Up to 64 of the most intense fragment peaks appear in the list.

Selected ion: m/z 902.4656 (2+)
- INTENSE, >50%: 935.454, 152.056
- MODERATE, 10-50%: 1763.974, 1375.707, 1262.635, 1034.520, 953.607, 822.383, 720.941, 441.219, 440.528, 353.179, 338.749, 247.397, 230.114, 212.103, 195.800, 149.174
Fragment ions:
  822.383 y7
  935.454 y8 +I
  1034.520 y9 +V
  1262.635 y11 +DL
  1375.707 y12 +L
  230.114 b3 +ASA
  212.103 b3-H2O
Hits:
#1 ASAAQLDLVIEEFNAGR (highly likely)
Mods: none | Monoisotopic mass: 1802.9163 Da | Precursor mass error: +0.2 ppm | Matched intensity: 49% | Observed mass: 1802.917 Da | Residues the ladder does not order: A1-A3, A4-Q5, D7-L8, E11-R17

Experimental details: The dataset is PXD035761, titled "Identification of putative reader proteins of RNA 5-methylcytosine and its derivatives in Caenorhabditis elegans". Derived from Caenorhabditis elegans. Sample details: material: whole worm lysate, RNA bait pulldown; time: gravid adult; medium: NGM plates with E. coli HB101. Protein digestion was performed with trypsin. Instrument used: Q Exactive. Charge deconvolution was applied to those fragments whose charge was readable.